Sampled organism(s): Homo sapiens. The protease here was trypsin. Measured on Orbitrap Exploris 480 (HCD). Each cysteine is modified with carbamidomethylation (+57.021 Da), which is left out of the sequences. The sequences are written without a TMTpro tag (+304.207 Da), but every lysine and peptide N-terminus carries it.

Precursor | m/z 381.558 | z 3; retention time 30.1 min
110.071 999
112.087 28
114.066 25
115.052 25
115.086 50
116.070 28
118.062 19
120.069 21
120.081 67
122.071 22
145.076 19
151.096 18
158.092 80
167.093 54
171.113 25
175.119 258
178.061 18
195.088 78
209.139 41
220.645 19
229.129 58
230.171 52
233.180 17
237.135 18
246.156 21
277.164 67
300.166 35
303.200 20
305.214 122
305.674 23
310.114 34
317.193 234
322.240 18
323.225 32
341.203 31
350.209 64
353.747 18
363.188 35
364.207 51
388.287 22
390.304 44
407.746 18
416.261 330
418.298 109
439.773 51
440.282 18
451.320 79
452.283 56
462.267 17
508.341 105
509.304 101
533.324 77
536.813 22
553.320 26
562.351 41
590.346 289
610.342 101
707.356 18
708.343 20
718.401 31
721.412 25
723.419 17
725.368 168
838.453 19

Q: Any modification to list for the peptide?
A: Modified: yes (deamidation on N2).

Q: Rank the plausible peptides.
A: IN(deam)GHVAAR (very high)

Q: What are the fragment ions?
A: 110.07 [immonium H] | 112.09 [immonium R-NH3] | 158.09 [y1-NH3] | 167.09 [internal GH-CO] | 171.11 [internal VA] | 175.12 [y1] | 195.09 [internal GH] | 209.14 [internal HV-CO] | 229.13 [y2-NH3] | 237.14 [internal HV] | 246.16 [y2] | 277.16 [y5++] | 300.17 [y3-NH3] | 305.21 [cleaved tag] | 305.67 [y6++] | 310.11 [internal N(deam)GH] | 317.19 [y3] | 363.19 [y7++] | 364.21 [b4++] | 390.30 [a1] | 416.26 [y4] | 418.30 [b1] | 533.32 [b2] | 553.32 [y5] | 562.35 [a3] | 590.35 [b3] | 610.34 [y6] | 708.34 [y7-NH3] | 725.37 [y7]

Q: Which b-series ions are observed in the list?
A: b1, b2, b3 and b4.

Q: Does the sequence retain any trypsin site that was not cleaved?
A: None present.

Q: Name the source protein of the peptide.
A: Branched-chain alpha-ketoacid dehydrogenase kinase (BCKDK, O14874), residues 254 to 261.